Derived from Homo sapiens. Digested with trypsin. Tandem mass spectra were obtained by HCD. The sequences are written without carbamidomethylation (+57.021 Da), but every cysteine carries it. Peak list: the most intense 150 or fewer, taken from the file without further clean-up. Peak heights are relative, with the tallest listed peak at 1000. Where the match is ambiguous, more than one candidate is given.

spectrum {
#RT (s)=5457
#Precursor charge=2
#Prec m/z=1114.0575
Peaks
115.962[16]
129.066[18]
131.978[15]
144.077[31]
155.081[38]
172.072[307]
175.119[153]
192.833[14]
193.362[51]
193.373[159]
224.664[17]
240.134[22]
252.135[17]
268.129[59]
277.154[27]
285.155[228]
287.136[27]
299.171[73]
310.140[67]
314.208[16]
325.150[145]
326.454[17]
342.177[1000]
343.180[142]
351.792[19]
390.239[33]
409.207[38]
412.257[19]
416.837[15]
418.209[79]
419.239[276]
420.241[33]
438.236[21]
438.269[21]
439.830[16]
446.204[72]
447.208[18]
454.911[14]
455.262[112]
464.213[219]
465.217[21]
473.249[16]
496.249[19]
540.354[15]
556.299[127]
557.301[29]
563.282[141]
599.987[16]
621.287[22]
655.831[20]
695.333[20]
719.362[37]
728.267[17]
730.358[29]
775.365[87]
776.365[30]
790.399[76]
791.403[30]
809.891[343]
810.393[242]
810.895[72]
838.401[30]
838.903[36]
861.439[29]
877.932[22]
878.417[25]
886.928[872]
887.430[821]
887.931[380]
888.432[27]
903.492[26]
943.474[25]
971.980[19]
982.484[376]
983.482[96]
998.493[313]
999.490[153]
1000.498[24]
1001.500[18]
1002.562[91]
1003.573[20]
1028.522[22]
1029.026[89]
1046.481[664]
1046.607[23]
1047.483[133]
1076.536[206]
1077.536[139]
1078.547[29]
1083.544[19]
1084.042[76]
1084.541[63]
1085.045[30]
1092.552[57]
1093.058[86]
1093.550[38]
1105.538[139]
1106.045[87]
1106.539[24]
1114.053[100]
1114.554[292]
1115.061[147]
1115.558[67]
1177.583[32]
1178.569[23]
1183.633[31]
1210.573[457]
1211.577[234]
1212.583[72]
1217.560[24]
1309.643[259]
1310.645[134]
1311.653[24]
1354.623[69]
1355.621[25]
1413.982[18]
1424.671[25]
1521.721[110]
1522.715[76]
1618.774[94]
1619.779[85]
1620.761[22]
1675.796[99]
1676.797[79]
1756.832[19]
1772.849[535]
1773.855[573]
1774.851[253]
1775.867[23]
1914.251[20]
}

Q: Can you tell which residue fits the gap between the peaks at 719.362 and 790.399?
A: Observed 71.037, residue mass 71.037, matched to alanine (A).

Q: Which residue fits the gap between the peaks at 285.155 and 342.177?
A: The peaks are 57.022 apart, matching glycine (G) with residue mass 57.021.

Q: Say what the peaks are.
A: y1 = 175.119, y3 = 419.239, y4 = 556.299, y5 = 719.362, y6 = 790.399, y7 = 861.439, y8 = 998.493, y10 = 1210.573, y11 = 1309.643, y12 = 1424.671, y13 = 1521.721, y14 = 1618.774, y14^2+ = 809.891, y15 = 1675.796, y15^2+ = 838.401, y16 = 1772.849, y16^2+ = 886.928, y17^2+ = 943.474, y18^2+ = 971.980, y19^2+ = 1028.522, b1 = 172.072, b2 = 285.155, b3 = 342.177, b4 = 455.262, y16-17^2+ = 878.417, b2-17 = 268.129, b3-17 = 325.150, b4-17 = 438.236, a1 = 144.077, precursor-17^2+ = 1105.538, precursor^2+ = 1114.053, int PG = 155.081, int PGP = 252.135, int PPD = 310.140, int PPDV = 409.207, int PGPPD = 464.213, int PGPPDV = 563.282, int PPDVPD = 621.287, b3 isotope = 343.180, y3 isotope = 420.241, int PGPPD isotope = 465.217, y4 isotope = 557.301, y6 isotope = 791.403, y14^2+ isotope = 810.393, y14^2+ 2nd isotope = 810.895, y15^2+ isotope = 838.903, y16^2+ isotope = 887.430, y16^2+ 2nd isotope = 887.931, y16^2+ 3rd isotope = 888.432, y8 isotope = 999.490, y8 2nd isotope = 1000.498, y8 3rd isotope = 1001.500, precursor-17^2+ isotope = 1106.045, precursor-17^2+ 2nd isotope = 1106.539, y10 isotope = 1211.577, y10 2nd isotope = 1212.583, y11 isotope = 1310.645, y11 2nd isotope = 1311.653, y13 isotope = 1522.715, y14 isotope = 1619.779, y15 isotope = 1676.797, y16 isotope = 1773.855, y16 2nd isotope = 1774.851, y16 3rd isotope = 1775.867

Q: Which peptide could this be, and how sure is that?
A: (carb)-QLGLPGPPDVPDHAAYHPFR, confident

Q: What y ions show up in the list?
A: y1, y3, y4, y5, y6, y7, y8, y10, y11, y12, y13, y14, y15, y16, y17, y18 and y19.

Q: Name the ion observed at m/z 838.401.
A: The peak at m/z 838.401 is y15^2+: the last 15 residues (GPPDVPDHAAYHPFR), charge 2+.

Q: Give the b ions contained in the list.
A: b1, b2, b3 and b4.

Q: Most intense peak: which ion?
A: mz=342.177; ion=b3; description=the first 3 residues (QLG), charge 1+